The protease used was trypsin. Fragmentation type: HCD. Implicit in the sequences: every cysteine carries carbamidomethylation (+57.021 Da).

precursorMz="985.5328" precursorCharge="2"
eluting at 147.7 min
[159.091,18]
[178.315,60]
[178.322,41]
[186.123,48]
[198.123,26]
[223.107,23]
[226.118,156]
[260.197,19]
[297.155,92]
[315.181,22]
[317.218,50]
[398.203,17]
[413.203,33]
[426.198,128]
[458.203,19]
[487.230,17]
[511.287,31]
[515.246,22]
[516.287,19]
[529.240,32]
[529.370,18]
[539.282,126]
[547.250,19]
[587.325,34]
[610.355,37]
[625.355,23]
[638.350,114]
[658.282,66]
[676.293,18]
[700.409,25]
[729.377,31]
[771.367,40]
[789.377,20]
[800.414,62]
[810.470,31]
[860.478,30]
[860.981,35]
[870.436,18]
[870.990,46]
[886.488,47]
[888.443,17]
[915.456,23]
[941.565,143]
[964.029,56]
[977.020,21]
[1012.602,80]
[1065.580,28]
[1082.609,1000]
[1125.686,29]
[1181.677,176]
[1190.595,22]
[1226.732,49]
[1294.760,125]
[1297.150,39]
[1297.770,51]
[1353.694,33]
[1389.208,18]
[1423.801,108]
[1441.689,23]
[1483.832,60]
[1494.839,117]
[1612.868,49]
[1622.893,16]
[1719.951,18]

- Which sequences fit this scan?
  SYPQAELVPVWIANLNR [secure]

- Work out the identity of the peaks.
  y4 (516.287), y5 (587.325), y6 (700.409), y7 (886.488), y9 (1082.609), y10 (1181.677), y11 (1294.760), y12 (1423.801), y13 (1494.839), y14 (1622.893), y15 (1719.951), y15^2+ (860.478), b5 (547.250), b6 (676.293), b7 (789.377), b8 (888.443), y9-NH3 (1065.580), b4-H2O (458.203), b5-H2O (529.240), b6-H2O (658.282), b7-H2O (771.367), b8-H2O (870.436), a2 (223.107), prec-NH3^2+ (977.020), int PQ-CO (198.123), int PQ (226.118), int PQA (297.155), int PQAE (426.198), int PQAEL (539.282), int PQAELV (638.350), W immonium (159.091), y15^2+ isotope (860.981)

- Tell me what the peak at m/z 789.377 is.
  Peak m/z 789.377 -> b7: the first 7 residues (SYPQAEL), charge 1+.

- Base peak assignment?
  m/z 1082.609, ion y9, the last 9 residues (PVWIANLNR), charge 1+.

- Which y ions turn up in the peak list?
  y4, y5, y6, y7, y9, y10, y11, y12, y13, y14 and y15.